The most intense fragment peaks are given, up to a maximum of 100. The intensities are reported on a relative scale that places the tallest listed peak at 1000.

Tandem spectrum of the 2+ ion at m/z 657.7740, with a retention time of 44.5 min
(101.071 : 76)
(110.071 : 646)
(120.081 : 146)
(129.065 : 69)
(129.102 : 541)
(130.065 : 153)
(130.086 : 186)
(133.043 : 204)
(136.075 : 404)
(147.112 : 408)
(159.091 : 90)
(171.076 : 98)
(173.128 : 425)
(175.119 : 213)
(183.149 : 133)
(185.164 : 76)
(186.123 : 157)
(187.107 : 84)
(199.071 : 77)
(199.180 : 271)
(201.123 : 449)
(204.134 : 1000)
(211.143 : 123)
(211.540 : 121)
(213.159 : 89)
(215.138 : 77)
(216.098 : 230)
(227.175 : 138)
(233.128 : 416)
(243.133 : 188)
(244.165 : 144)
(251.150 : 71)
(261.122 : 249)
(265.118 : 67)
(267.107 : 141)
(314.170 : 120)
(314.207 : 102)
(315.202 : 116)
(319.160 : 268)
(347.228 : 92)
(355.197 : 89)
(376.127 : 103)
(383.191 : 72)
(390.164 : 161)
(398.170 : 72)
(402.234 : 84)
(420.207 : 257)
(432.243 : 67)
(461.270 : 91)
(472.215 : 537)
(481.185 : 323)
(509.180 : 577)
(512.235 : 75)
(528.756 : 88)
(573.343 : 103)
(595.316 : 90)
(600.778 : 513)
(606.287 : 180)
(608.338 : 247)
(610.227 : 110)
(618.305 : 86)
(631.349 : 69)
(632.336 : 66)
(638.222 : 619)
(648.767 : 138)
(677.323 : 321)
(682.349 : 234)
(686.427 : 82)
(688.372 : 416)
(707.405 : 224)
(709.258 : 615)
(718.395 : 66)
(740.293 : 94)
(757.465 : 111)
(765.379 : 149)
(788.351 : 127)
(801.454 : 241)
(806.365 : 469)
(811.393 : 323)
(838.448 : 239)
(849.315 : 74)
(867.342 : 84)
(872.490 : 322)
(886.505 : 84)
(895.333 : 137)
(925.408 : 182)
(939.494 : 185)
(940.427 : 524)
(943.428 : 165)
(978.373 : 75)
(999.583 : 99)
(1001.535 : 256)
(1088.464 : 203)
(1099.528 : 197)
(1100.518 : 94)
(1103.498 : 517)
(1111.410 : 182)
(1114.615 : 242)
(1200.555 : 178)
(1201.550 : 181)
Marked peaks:
147.112: y1
204.134: y2
319.160: y3
420.207: y4
606.287: y5
677.323: y6
806.365: y7
943.428: y8
472.215: y8^2
528.756: y9^2
509.180: b4
638.222: b5
709.258: b6
895.333: b7
1111.410: b9
129.102: y1-H2O
130.086: y1-NH3
186.123: y2-H2O
187.107: y2-NH3
788.351: y7-H2O
925.408: y8-H2O
978.373: b8-H2O
481.185: a4
610.227: a5
867.342: a7
648.767: p-H2O^2
110.071: immonium H
159.091: immonium W
Call: C(pyrocam)DIHEAWTDGK (prob. 75%); or anything else (prob. 25%)
Neutral mass: 1313.533 Da

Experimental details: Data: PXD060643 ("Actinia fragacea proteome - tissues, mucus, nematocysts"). In terms of species, the sample is from Actinia fragacea. Experimental condition: material: nematocysts; extract: SDT buffer protein extract, trypsin digest. The digesting enzyme was trypsin. Tandem mass spectra were obtained on Q Exactive HF.